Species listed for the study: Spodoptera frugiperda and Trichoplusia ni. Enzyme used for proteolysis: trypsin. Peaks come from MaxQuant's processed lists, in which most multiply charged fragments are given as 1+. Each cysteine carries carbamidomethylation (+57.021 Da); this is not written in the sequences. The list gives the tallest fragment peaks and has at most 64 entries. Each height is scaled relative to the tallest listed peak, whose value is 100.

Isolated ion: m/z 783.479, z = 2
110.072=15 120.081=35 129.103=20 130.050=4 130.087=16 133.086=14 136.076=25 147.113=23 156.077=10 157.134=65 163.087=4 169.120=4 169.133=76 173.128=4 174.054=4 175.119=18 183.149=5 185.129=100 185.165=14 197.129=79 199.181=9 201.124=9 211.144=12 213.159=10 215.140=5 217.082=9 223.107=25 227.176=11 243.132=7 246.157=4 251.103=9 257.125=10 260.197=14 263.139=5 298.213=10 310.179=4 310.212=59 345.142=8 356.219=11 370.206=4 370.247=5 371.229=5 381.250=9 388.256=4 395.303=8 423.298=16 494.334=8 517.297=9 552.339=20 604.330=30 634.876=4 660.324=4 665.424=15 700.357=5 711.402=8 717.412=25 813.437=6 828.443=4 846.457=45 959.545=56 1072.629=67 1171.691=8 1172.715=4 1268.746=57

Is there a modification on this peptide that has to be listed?
No.

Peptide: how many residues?
14 amino acid residues.

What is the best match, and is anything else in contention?
ALLPVLLEISEQLK
Estimated confidence: 99%

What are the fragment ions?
{"129.103": "y(1)-H2O", "130.087": "y(1)-NH3", "147.113": "y(1)", "157.134": "a(2)", "169.133": "internal PV-CO", "173.128": "internal IS-CO", "183.149": "internal LP-CO", "185.129": "b(2)", "185.165": "internal VL-CO", "197.129": "internal PV", "199.181": "internal LL-CO", "201.124": "internal IS", "211.144": "internal LP", "213.159": "internal VL", "215.140": "internal LE-CO", "217.082": "internal SE", "227.176": "internal LL", "243.132": "internal LE", "260.197": "y(2)", "298.213": "b(3)", "310.212": "internal LPV", "345.142": "internal SEQ", "356.219": "internal LLE", "370.247": "y(3)-H2O", "371.229": "y(3)-NH3", "388.256": "y(3)", "423.298": "internal LLPV", "494.334": "b(5)", "517.297": "y(4)", "552.339": "internal PVLLE", "604.330": "y(5)", "634.876": "y(11)²⁺", "665.424": "internal PVLLEI", "717.412": "y(6)", "828.443": "y(7)-H2O", "846.457": "y(7)", "959.545": "y(8)", "1072.629": "y(9)", "1171.691": "y(10)", "1268.746": "y(11)"}

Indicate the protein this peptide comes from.
LOW QUALITY PROTEIN: eIF-2-alpha kinase activator GCN1 (LOC118266886, A0A9R0EI93, Spodoptera frugiperda), residues 87 to 100; number of other genes with the same peptide: 1.

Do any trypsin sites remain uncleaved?
Zero missed sites.